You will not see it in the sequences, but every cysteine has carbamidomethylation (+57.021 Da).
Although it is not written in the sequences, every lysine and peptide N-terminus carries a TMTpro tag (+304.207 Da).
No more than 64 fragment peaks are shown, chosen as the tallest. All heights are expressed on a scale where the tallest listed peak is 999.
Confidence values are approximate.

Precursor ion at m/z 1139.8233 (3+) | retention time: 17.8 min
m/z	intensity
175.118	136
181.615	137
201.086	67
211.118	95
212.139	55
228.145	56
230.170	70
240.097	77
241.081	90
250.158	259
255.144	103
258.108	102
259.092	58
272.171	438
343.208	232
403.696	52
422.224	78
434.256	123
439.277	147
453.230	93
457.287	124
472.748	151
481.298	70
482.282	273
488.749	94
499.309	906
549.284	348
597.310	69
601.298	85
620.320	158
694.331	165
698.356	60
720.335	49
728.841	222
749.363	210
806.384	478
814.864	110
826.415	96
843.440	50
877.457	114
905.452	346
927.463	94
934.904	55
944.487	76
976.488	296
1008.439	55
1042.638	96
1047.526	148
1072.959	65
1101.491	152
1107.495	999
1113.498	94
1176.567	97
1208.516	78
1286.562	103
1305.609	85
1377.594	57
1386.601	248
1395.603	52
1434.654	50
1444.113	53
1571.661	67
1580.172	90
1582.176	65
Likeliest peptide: EDAEGVAAEEEQEGDS[Phospho]GEQETGATDARPR
Reliability: 0.99
Molecular formula: C126[13C]7H211N38[15N]2O63P; Precursor error: +0.9 ppm; Matched intensity: 65%; Bonds covered: 18 of 28; Protein match: DnaJ homolog subfamily C member 1 (DNAJC1, Q96KC8); Measured neutral mass: 3416.448 Da; Order not fixed by the main ion series: Q12-S16, G17-E18, Q19-E20, G22-D25, A26-R27
Identified fragments:
175.118: y1
201.086: internal-AE
228.145: internal-AR
240.097: internal-EQ-H2O
241.081: internal-EE-H2O
250.158: y4++
255.144: y2-NH3
258.108: internal-EQ
259.092: internal-EE
272.171: y2
422.224: y8++
434.256: b1
472.748: y9++
481.298: y4-H2O
482.282: y4-NH3
499.309: y4
549.284: b2
597.310: y5-NH3
601.298: y11++
620.320: b3
694.331: y13++
698.356: y6-NH3
728.841: y14-H3PO4++
749.363: b4
806.384: b5
814.864: y16-H3PO4++
826.415: y8-NH3
843.440: y8
877.457: a6
905.452: b6
927.463: y9-NH3
944.487: y9
976.488: b7
1047.526: b8
1176.567: b9
1305.609: b10
1434.654: b11

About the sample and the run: The sample was obtained from Homo sapiens. Conditions of this sample: strain: RPE1; material: cells; tmt mix: wild type and Cdh1 mutant, barasertib and untreated. For digestion, trypsin was used. Instrument: Orbitrap Eclipse, HCD.